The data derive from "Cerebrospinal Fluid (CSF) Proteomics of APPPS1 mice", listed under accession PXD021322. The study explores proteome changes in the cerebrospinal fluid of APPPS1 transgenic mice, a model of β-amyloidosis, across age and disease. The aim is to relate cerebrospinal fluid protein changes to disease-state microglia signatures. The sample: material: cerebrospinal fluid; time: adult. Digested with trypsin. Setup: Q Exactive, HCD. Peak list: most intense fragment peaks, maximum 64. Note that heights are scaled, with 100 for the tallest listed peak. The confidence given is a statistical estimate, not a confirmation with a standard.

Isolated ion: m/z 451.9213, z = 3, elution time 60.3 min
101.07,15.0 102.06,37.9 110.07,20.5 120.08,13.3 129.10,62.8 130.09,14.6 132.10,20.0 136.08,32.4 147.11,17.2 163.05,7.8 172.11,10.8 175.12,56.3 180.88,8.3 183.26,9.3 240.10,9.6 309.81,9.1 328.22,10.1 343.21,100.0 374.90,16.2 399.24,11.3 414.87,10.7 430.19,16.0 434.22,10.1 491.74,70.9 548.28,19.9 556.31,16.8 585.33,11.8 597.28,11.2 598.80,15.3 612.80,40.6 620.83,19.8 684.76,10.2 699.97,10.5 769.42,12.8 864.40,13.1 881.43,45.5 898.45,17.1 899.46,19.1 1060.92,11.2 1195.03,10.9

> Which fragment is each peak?
175.12 (y1); 343.21 (y3); 172.11 (y3^2); 585.33 (y5); 556.31 (y9^2); 620.83 (y10^2); 399.24 (b3); 769.42 (b6); 898.45 (b7); 881.43 (b7-NH3); 101.07 (imm(Q)); 102.06 (imm(E)); 899.46 (b7+i)

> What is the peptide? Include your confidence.
IERIEQELPAR, 99%

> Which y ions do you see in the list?
y1, y3, y5, y9 and y10.